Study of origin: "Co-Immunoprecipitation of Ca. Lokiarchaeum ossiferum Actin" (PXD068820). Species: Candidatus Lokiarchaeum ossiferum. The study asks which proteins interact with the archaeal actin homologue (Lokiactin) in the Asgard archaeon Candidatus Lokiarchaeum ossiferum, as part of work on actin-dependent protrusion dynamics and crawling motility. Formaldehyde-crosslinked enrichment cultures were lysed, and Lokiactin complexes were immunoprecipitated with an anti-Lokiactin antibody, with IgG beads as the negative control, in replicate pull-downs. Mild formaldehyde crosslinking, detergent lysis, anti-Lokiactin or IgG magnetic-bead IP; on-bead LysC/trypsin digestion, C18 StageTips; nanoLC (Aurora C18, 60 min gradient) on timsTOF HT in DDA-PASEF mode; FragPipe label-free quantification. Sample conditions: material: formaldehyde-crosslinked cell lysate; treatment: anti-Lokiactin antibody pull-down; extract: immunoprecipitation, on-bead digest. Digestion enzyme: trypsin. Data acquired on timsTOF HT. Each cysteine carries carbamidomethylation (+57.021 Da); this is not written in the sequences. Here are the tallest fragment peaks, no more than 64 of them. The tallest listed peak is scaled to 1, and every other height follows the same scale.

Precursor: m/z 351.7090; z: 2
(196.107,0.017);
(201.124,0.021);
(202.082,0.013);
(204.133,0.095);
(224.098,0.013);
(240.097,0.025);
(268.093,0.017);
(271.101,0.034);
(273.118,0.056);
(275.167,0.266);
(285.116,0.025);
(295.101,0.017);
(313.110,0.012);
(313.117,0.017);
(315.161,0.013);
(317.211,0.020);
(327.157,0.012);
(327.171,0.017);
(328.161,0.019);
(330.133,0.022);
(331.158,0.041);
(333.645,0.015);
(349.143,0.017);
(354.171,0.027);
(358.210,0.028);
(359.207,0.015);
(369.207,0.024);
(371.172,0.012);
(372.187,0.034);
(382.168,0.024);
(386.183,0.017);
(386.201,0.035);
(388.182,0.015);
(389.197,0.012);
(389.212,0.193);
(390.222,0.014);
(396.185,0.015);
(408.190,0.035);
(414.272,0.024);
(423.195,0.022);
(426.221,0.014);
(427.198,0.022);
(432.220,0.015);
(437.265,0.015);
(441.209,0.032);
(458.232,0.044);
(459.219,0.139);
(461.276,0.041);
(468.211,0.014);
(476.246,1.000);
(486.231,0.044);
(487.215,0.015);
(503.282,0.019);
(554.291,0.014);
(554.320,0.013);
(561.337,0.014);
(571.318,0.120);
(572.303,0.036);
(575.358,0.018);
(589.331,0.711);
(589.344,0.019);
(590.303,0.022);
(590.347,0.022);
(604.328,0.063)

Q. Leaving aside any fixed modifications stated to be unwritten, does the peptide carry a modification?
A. No.

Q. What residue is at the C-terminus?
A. That is lysine (K).

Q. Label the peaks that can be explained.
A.
201.12 → int(LS)
202.08 → int(SN)
204.13 → y2
273.12 → int(SNA)
275.17 → y3
372.19 → y4-NH3
386.20 → int(LSNA)
389.21 → y4
458.23 → y5-H2O
459.22 → y5-NH3
476.25 → y5
571.32 → y6-H2O
572.30 → y6-NH3
589.33 → y6

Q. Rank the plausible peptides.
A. LLSNAGK (0.99)

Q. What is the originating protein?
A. Crotonobetainyl-CoA reductase (NEF87_003131, A0ABY6HW85), residues 507 to 513.

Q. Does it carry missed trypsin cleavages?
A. Missed cleavages: none.